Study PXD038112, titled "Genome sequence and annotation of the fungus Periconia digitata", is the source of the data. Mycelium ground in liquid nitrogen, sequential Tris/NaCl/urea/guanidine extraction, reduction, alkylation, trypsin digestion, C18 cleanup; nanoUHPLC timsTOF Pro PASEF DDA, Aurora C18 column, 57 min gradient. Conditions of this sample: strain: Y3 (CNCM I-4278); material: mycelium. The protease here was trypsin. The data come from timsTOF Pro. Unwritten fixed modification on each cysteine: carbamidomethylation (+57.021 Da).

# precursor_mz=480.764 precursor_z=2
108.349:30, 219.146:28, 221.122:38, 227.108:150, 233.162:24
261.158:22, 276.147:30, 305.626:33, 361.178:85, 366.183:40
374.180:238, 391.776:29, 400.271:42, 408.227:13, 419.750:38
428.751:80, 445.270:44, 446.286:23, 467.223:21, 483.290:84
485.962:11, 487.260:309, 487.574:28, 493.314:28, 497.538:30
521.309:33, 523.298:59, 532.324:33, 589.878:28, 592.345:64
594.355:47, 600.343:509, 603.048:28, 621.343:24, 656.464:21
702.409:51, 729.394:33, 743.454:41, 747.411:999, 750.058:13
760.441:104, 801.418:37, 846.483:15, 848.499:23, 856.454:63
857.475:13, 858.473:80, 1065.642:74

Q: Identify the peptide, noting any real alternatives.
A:
#1 NVFIIFAH, 99%

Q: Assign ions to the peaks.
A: {"y2 +AH": 227.108, "y3 +F": 374.180, "y4 +I": 487.260, "y5 +I": 600.343, "y6 +F": 747.411, "y7 +V": 846.483, "b3 +NVF": 361.178, "int. FI-28": 233.162, "int. FI": 261.158, "int. FIIF": 521.309}

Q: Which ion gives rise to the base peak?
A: What appears at m/z 747.411 is y6, namely the last 6 residues (FIIFAH), charge 1+.

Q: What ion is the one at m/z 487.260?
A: Identity of m/z 487.260: y4 - the last 4 residues (IFAH), charge 1+.

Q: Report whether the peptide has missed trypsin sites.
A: Missed cleavages: none.

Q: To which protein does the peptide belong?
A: V-type proton ATPase subunit a (PDIGIT_LOCUS3810, A0A9W4U7K6), residues 240 to 247.